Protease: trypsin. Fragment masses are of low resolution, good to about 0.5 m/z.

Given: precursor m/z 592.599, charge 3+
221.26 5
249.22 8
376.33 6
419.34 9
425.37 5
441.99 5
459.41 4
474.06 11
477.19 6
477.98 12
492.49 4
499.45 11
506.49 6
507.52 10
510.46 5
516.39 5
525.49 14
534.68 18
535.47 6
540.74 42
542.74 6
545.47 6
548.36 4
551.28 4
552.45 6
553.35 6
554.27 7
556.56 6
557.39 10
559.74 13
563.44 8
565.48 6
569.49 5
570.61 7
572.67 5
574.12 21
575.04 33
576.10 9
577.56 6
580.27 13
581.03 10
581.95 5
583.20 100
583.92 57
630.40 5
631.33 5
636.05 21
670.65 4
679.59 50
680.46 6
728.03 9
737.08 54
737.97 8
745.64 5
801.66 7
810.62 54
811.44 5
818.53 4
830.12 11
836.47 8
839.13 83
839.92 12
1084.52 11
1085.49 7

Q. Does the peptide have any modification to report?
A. No reportable modification.

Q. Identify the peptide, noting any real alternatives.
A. VGFDSSADDDEKHTPR (prob. 0.99)

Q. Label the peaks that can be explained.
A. 419.34 b4 | 499.45 y8 2+ | 510.46 y4 | 534.68 b15 3+ or y14-H2O 3+ | 540.74 y14 3+ | 559.74 y15 3+ | 636.05 y11 2+ | 679.59 y12 2+ | 728.03 y13-H2O 2+ | 737.08 y13 2+ | 810.62 y14 2+ | 830.12 y15-H2O 2+ | 839.13 y15 2+